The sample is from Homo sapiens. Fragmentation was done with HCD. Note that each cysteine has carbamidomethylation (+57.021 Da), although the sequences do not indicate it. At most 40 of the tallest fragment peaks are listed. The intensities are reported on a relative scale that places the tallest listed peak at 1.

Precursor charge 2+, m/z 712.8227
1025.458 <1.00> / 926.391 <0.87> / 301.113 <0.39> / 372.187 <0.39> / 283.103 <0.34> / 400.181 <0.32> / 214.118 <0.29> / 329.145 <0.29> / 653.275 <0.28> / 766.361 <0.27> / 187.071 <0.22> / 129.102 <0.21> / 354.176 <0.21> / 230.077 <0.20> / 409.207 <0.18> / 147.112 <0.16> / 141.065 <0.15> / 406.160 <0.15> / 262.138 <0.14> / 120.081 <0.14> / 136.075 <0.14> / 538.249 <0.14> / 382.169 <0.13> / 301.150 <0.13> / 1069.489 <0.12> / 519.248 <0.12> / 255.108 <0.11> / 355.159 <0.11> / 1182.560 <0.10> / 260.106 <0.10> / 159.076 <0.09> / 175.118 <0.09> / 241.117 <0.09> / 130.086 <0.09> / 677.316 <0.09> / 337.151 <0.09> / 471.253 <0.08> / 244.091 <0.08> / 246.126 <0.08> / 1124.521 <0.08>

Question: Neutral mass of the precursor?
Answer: That works out to 1423.631 Da: (m/z − 1.00728) × 2.

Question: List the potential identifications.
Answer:
  ADGGVVCIDEFDK: 99%

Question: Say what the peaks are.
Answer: 120.081 [Imm-F] | 129.102 [y1-H2O] | 130.086 [y1-NH3] | 147.112 [y1] | 159.076 [a2] | 187.071 [b2] | 214.118 [int GGV] | 230.077 [int DGG] | 244.091 [b3] | 260.106 [int VC] | 262.138 [y2] | 283.103 [b4-H2O] | 301.113 [b4] | 329.145 [int DGGV] | 372.187 [a5] | 382.169 [b5-H2O] | 400.181 [b5] | 409.207 [y3] | 538.249 [y4] | 653.275 [y5] | 766.361 [y6] | 926.391 [y7] | 1025.458 [y8] | 1124.521 [y9]

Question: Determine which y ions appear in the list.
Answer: y1, y2, y3, y4, y5, y6, y7, y8 and y9.

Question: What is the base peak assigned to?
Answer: mz=1025.458; ion=y8; description=the last 8 residues (VCIDEFDK), charge 1+

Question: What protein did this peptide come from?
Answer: DNA replication licensing factor MCM5 (MCM5, P33992), residues 437 to 449.